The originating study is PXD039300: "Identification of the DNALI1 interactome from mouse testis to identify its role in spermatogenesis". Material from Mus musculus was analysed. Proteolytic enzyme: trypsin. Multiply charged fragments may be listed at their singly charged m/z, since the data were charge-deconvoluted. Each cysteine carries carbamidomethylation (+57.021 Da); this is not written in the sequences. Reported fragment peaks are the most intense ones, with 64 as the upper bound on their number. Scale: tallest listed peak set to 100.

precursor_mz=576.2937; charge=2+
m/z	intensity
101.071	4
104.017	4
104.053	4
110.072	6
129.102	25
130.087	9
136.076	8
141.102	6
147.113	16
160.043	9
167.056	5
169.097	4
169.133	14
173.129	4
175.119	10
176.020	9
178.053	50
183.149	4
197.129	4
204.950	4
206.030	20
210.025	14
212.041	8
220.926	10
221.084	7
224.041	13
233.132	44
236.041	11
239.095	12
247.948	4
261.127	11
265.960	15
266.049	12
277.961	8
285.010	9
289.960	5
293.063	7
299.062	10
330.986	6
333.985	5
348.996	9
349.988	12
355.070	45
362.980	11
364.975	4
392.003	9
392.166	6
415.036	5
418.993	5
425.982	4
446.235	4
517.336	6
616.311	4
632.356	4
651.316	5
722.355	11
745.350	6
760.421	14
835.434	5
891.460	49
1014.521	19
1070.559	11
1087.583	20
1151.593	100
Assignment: M(ox)IMQDKLEK
Estimated confidence: 99%
Modified residues: oxidation on M1
Elemental formula: C48H86N12O16S2
Precursor mass error: +0.2 ppm
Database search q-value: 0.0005
Order not shown by the fragments: M1-I2, K6-E8
Peak labels: 891.46 is y7; 233.13 is a2; 129.10 is y1-18; 147.11 is y1; 760.42 is y6; 261.13 is b2; 130.09 is y1-17; 392.17 is b3; 517.34 is y4; 632.36 is y5; 104.05 is immonium M; 101.07 is immonium Q; 446.24 is y7^2+; 197.13 is b2-64